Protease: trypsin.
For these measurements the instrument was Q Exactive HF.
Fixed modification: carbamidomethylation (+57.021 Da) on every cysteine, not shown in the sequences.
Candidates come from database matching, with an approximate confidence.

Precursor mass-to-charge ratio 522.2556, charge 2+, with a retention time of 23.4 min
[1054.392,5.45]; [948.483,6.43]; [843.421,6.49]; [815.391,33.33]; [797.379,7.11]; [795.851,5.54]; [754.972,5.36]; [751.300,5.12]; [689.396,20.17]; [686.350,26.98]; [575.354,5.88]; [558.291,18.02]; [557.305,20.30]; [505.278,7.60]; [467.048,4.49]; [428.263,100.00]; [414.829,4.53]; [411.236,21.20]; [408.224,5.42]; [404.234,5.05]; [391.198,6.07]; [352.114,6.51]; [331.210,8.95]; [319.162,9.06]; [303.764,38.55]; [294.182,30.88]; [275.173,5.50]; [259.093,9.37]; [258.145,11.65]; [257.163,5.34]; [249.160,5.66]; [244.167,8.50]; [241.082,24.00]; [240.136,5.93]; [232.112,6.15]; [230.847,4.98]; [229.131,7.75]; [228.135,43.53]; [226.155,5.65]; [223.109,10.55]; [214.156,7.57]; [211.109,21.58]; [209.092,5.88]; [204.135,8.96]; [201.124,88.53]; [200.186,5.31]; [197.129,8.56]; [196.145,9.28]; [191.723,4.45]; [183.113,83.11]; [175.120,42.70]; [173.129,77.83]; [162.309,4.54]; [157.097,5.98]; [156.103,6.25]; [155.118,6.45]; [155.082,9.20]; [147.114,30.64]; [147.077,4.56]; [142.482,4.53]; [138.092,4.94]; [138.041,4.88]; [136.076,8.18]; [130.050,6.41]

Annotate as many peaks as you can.
175.120 y1 +R, 331.210 y3 +GV, 428.263 y4 +P, 557.305 y5 +E, 686.350 y6 +E, 815.391 y7 +E, 257.163 y2-NH3, 411.236 y4-NH3, 797.379 y7-H2O, 211.109 b2-H2O, 201.124 a2

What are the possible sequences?
EVEEEPGVR - near certain